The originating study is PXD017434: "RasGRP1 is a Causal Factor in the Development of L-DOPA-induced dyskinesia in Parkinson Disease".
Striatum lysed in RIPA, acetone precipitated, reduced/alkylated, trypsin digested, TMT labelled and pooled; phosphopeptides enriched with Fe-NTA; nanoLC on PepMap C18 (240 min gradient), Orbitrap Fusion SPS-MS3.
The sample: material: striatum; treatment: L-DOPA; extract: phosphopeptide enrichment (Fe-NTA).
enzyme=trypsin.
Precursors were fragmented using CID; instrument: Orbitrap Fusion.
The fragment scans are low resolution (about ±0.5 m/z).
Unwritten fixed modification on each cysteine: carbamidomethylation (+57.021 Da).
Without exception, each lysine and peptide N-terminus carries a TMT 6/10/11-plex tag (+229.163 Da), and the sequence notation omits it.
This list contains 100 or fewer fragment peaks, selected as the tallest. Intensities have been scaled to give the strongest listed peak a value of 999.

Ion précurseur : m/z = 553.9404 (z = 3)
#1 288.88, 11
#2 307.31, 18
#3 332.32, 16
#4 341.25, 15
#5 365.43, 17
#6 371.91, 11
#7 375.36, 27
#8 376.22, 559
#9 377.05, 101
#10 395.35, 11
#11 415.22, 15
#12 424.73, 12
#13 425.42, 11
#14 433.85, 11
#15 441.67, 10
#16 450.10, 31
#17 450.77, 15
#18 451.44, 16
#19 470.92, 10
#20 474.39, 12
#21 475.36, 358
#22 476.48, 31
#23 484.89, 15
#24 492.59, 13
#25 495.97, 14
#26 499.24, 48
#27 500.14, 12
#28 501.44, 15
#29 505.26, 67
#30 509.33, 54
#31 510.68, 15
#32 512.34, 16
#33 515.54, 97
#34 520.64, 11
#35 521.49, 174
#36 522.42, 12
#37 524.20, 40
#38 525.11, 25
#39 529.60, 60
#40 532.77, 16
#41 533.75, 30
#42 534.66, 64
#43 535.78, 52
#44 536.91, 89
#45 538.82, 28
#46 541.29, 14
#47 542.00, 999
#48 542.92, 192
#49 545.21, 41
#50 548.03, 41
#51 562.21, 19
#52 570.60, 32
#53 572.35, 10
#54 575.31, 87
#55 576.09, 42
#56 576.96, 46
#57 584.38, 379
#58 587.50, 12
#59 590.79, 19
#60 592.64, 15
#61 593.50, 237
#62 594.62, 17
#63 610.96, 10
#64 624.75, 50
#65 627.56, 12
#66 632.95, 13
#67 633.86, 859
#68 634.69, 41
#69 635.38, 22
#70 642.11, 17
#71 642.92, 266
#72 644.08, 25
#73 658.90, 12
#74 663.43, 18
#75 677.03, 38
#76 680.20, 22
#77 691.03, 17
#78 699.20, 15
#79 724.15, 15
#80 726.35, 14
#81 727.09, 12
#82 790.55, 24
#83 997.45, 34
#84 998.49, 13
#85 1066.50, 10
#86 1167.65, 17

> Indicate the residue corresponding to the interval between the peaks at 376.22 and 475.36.
They sit 99.14 apart, and that matches valine (V) (residue mass 99.07).

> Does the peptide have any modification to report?
Yes: phosphorylation on S3.

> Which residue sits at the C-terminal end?
Lysine (K)

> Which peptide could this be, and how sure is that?
1. CLS(ph)PDDSTVK (prob. 99%)

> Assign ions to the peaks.
y1 = 376.22 | y1 isotope = 377.05 | b6-H3PO4++ = 450.10 | y2 = 475.36 | y2 isotope = 476.48 | b6++ = 499.24 | precursor-H3PO4+++ = 521.49 | b7-H2O++ = 533.75 | precursor-H2O+++ = 548.03 | b8-H2O++ = 584.38 | b8++ = 593.50 | b9-H2O++ = 633.86 | b9++ = 642.92 | b6 = 997.45 | b6 isotope = 998.49

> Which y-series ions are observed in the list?
y1 and y2.

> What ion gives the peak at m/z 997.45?
The ion b6 gives the peak at m/z 997.45; it corresponds to the first 6 residues (CLSPDD), charge 1+.

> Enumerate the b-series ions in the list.
b6, b8 and b9.

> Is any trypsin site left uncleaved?
No missed sites.